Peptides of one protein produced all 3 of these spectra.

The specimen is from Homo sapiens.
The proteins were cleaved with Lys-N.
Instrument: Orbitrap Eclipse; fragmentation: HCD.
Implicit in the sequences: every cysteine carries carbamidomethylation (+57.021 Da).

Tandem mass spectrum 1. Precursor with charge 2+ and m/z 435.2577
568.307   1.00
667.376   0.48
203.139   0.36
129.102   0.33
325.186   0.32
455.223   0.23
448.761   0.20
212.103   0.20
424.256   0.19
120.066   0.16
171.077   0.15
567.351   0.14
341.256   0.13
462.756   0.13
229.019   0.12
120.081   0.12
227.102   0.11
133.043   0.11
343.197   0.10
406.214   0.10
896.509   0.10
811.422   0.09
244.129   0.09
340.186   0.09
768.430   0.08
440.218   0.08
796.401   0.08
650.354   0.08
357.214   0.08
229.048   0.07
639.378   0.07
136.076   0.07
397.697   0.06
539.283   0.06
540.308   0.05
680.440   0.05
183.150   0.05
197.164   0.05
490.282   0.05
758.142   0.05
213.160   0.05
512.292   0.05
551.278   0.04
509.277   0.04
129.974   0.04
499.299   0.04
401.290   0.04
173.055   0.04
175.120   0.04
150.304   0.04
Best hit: KDPNIVIA
Confidence: high, 98%
Peak identities: 568.307: b5, 667.376: b6, 203.139: y2, 325.186: b6-H2O++, 455.223: b4, 212.103: int(PN), 424.256: int(PNIV), 227.102: b2-NH3, 244.129: b2, 650.354: b6-NH3, 639.378: a6, 213.160: int(IV), 551.278: b5-NH3

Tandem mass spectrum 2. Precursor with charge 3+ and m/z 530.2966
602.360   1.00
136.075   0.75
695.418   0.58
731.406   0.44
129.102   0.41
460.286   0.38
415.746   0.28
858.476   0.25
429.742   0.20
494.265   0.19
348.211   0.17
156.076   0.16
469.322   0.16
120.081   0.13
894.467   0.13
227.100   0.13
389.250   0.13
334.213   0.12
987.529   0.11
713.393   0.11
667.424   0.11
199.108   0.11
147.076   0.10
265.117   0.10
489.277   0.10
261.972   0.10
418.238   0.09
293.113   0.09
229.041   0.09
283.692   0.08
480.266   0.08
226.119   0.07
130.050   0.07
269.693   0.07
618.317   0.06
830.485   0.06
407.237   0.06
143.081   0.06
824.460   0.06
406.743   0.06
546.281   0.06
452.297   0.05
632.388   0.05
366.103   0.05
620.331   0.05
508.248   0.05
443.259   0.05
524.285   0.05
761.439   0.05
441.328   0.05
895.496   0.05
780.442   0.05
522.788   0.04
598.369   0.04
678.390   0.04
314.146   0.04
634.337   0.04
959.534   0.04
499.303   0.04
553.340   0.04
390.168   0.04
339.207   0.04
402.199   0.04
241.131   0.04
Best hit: KRLAPEYEAAATRL
Confidence: high, 99%
Peak identities: 602.360: y6, 136.075: immonium Y, 695.418: b6, 731.406: y7, 460.286: y4, 858.476: b7, 429.742: b7++, 494.265: b8++, 348.211: b6++, 469.322: b4, 894.467: y8, 227.100: int(PE), 389.250: y3, 987.529: b8, 713.393: y7-H2O, 667.424: a6, 199.108: int(PE-CO), 265.117: int(EY-CO), 293.113: int(EY), 283.692: b5++, 830.485: a7, 143.081: int(AA), 452.297: b4-NH3, 443.259: y4-NH3, 524.285: precursor-H2O+++, 441.328: a4, 678.390: b6-NH3, 959.534: a8, 390.168: int(PEY), 339.207: b6-H2O++

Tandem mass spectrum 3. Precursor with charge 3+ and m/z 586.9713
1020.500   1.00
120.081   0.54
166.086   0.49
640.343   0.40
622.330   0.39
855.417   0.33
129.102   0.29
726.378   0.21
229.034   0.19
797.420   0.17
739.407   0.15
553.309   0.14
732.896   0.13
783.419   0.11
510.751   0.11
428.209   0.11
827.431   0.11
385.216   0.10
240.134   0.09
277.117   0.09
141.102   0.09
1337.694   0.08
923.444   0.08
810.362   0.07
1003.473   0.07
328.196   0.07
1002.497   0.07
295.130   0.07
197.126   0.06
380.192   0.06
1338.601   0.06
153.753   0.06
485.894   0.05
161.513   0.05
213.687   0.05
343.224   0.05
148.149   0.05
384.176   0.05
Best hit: KQAGPASVPLRTEEEF
Confidence: high, 99%
Peak identities: 1020.500: y8, 120.081: b2-H2O++, 166.086: y1, 640.343: b7, 622.330: b7-H2O, 726.378: int(PLRTEE), 797.420: b15++, 739.407: b8, 553.309: b6, 732.896: b14++, 510.751: y8++, 385.216: b4, 240.134: b2-NH3, 277.117: y2-H2O, 923.444: y7, 810.362: y6, 1003.473: y8-NH3, 328.196: b3, 1002.497: y8-H2O, 295.130: y2

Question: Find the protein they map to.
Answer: Protein disulfide-isomerase A3 (PDIA3, P30101).

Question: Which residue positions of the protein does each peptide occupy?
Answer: KRLAPEYEAAATRL (61-74), KQAGPASVPLRTEEEF (130-145), KDPNIVIA (425-432).

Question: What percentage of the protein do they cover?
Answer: The peptides cover 38 of the 505 residues, i.e. 8%.